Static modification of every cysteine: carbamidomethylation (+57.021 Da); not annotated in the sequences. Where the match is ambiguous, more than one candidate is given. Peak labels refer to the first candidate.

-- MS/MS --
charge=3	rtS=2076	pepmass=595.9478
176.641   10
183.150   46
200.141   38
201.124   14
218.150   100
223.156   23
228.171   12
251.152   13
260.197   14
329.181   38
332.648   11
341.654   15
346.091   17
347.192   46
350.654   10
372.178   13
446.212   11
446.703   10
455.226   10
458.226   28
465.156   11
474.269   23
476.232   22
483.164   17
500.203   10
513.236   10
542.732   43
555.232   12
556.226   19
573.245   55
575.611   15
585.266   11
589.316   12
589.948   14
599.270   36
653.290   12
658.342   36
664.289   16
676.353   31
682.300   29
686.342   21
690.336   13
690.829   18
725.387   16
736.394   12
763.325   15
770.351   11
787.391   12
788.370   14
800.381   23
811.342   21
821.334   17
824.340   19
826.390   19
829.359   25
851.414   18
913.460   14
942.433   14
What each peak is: 200.141 (y2-H2O), 201.124 (y2-NH3), 218.150 (y2), 228.171 (b2), 329.181 (y3-H2O), 346.091 (internal-DDD), 347.192 (y3), 372.178 (b7 2+), 458.226 (b4), 476.232 (y4), 483.164 (internal-E(+23.96)SLE), 513.236 (y9-H2O 2+), 555.232 (b5-H2O), 556.226 (b5-NH3), 573.245 (b5), 589.316 (y5), 589.948 (prec-H2O 3+), 599.270 (b11 2+), 658.342 (y6-H2O), 676.353 (y6), 686.342 (b6), 811.342 (y7-H2O), 826.390 (b8-H2O), 829.359 (y7), 942.433 (y8)
Peptide call: KVDDDLGTIESLEEAK with an aluminium ion in place of three protons (+23.958 Da) (unlocalised)
ID confidence: probable, 90%
From protein: Myosin-10 (MYH10, P35580); Protein's organism: Homo sapiens; Neutral mass: 1784.822 Da

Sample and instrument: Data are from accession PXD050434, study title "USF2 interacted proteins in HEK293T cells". The sample analysed here came from Homo sapiens. The sample: strain: HEK293T; material: cells; genotype: overexpression of GFP-USF2; treatment: GFP-Trap pull-down (bait GFP-USF2); extract: GFP-Trap eluate. Enzyme: trypsin. The mass spectrometer used was Orbitrap Exploris 240, with HCD as the fragmentation method.